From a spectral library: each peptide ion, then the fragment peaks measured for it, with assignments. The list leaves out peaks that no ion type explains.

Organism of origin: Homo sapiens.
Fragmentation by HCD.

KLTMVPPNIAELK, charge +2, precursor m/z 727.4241
129.102/100 y1-H2O
130.086/8 y1-NH3
147.113/12 y1
185.128/7 IA internal
214.190/8 a2
215.138/6 LT internal
224.175/11 b2-H2O
225.158/7 b2-NH3
233.095/18 TM internal
242.186/33 b2
260.196/23 y2
309.154/8 PPN internal
328.169/11 MVP internal
332.163/18 TMV internal
343.233/16 b3
346.179/6 LTM internal
371.227/8 y3-H2O
389.238/7 y3
422.239/14 PPNI internal
460.276/11 y4
474.276/14 b4
493.276/16 PPNIA internal
545.347/44 a5
555.332/23 b5-H2O
573.342/84 b5
622.318/38 PPNIAE internal
687.403/8 y6
718.917/12 parent-NH3²⁺
784.458/17 y7
980.576/36 y9
1111.616/15 y10
1194.647/15 b11
1212.661/56 y11
1307.729/6 b12
1325.748/17 y12
Match confidence: 99%